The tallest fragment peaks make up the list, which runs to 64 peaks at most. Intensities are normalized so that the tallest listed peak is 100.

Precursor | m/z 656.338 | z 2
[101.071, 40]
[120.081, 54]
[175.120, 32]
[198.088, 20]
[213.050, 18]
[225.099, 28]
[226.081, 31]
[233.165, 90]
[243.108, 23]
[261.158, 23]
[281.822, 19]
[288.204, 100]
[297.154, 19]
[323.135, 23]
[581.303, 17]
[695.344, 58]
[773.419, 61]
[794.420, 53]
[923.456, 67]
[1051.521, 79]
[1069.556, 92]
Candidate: FLQEVNATAYR
Match confidence: 99%
Monoisotopic mass: 1310.6619 Da | Intensity explained: 54% | Backbone bonds with an ion: 6 of 10 | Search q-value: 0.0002 | Source protein: 1,4-alpha-glucan branching protein GlgB (glgB, A0ACD4B1G8) | Measured neutral mass: 1310.661 Da
Annotation: y1+ +R = 175.120; y5+ = 581.303; y6+ +N = 695.344; y7+ +V = 794.420; y8+ +E = 923.456; y9+ +Q = 1051.521; b2+ +FL = 261.158; a2+ = 233.165; immonium Q = 101.071; immonium F = 120.081

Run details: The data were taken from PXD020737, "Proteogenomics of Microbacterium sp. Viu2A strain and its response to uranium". The sample analysed here came from Microbacterium sp. Conditions of this sample: strain: Viu2A. Enzyme used for proteolysis: trypsin. The mass spectrometer was Q Exactive HF.